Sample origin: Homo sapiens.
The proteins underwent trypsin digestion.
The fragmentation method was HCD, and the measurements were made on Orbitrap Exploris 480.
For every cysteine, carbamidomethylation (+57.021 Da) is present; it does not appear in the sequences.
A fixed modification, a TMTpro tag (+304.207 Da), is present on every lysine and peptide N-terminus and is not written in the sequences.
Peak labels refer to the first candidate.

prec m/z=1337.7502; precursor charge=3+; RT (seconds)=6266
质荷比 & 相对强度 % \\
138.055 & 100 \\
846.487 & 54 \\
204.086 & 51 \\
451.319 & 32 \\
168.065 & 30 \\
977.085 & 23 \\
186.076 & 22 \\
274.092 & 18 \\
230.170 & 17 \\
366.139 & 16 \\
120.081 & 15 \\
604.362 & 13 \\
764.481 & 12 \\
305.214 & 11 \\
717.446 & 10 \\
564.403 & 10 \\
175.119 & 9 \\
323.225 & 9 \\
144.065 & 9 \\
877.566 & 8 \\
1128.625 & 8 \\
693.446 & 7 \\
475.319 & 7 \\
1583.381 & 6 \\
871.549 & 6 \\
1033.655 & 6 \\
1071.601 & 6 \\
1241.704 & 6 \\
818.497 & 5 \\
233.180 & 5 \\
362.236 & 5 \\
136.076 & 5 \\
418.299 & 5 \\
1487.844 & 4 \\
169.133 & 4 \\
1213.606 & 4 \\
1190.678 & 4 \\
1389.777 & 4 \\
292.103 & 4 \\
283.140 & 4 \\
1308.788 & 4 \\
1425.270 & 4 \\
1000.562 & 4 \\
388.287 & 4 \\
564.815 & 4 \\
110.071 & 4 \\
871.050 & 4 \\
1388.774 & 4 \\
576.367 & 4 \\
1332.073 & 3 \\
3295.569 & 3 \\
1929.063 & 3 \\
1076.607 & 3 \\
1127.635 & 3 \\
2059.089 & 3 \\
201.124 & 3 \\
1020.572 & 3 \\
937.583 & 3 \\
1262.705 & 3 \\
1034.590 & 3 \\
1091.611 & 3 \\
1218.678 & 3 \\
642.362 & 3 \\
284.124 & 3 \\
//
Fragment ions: 451.319 y1 +K, 564.403 y2 +L, 693.446 y3 +E, 764.481 y4 +A, 877.566 y5 +I, 1033.655 y7 +GV, 1308.788 y9 +FQ, 871.050 y10 2+ +K, 977.085 y12 2+ +PD, 1034.590 y13 2+ +D, 362.236 b1 +G, 475.319 b2 +L, 604.362 b3 +E, 717.446 b4 +L, 846.487 b5 +E, 1000.562 b7 +PG, 1071.601 b8 +A, 1128.625 b9 +G, 1241.704 b10 +L, 1388.774 b11 +F, 1487.844 b12 +V, 1425.270 b23 2+, 576.367 a3, 818.497 a5, 283.140 internal PGAG, 284.124 internal EPG, 120.081 immonium F, 305.214 tag ion, 871.549 y10 2+ isotope, 1389.777 b11 isotope
Leading candidate: GLELEPGAGLFVAQAGGADPDKFQGVIAELK with an M+1 precursor 85%
Elemental formula: C164[13C]21H296N38[15N]6O53; Explained intensity: 43%; Protein match: Collagen alpha-1(XVIII) chain (COL18A1, P39060); Observed mass: 4010.229 Da (M+1 peak)